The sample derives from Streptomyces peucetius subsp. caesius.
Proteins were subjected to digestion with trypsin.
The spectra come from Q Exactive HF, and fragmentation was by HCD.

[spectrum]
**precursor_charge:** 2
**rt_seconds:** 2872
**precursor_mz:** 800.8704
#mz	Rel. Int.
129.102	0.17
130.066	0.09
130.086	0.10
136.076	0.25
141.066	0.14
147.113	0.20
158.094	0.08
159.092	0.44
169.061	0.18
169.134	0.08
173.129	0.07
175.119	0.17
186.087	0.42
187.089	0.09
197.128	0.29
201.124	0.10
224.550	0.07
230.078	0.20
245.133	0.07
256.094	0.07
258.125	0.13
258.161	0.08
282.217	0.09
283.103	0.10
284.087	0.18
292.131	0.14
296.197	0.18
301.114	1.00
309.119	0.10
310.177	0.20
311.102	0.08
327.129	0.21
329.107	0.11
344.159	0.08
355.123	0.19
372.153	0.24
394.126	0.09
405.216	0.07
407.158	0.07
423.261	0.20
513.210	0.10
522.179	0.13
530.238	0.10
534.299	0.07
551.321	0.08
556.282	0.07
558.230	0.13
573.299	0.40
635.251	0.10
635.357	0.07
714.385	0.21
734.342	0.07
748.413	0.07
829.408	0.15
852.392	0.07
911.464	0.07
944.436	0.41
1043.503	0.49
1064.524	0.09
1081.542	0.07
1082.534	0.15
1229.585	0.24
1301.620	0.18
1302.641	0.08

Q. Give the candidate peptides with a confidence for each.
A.
- ANDAWVDDYQLYK (0.99)

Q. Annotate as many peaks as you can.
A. 147.11: y1 | 310.18: y2 | 423.26: y3 | 551.32: y4 | 714.39: y5 | 829.41: y6 | 944.44: y7 | 1043.50: y8 | 1229.59: y9 | 186.09: b2 | 301.11: b3 | 372.15: b4 | 558.23: b5 | 129.10: y1-H2O | 130.09: y1-NH3 | 534.30: y4-NH3 | 169.06: b2-NH3 | 283.10: b3-H2O | 284.09: b3-NH3 | 355.12: b4-NH3 | 158.09: a2 | 344.16: a4 | 530.24: a5 | 230.08: internal-ND | 258.13: internal-AW | 292.13: internal-YQ | 394.13: internal-DDY | 405.22: internal-YQL | 407.16: internal-DYQ | 136.08: imm Y | 159.09: imm W | 187.09: b2+i

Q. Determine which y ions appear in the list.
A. y1, y2, y3, y4, y5, y6, y7, y8 and y9.